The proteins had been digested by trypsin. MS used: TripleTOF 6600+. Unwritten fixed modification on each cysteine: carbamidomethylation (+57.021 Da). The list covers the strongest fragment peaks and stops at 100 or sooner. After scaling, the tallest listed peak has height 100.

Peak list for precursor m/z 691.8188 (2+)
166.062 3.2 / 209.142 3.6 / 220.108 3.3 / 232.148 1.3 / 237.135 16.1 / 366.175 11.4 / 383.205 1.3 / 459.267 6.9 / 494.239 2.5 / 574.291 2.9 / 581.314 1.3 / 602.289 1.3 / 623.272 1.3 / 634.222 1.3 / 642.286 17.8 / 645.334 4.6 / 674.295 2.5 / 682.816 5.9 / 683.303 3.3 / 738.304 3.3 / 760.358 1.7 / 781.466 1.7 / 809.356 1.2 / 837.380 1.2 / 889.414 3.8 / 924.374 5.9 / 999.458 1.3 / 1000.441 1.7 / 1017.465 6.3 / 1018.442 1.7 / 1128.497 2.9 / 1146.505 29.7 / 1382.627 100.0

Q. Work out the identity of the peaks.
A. 459.27 [y5]; 574.29 [y6]; 645.33 [y7]; 760.36 [y8]; 889.41 [y9]; 1017.47 [y10]; 1146.51 [y11]; 642.29 [y12++]; 237.14 [b2]; 366.18 [b3]; 494.24 [b4]; 623.27 [b5]; 738.30 [b6]; 809.36 [b7]; 924.37 [b8]; 999.46 [y10-H2O]; 1000.44 [y10-NH3]; 1128.50 [y11-H2O]; 209.14 [a2]; 682.82 [precursor-H2O++]; 683.30 [precursor-NH3++]; 1382.63 [precursor]

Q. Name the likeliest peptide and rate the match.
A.
- VHEQEDADGGIGR [99%]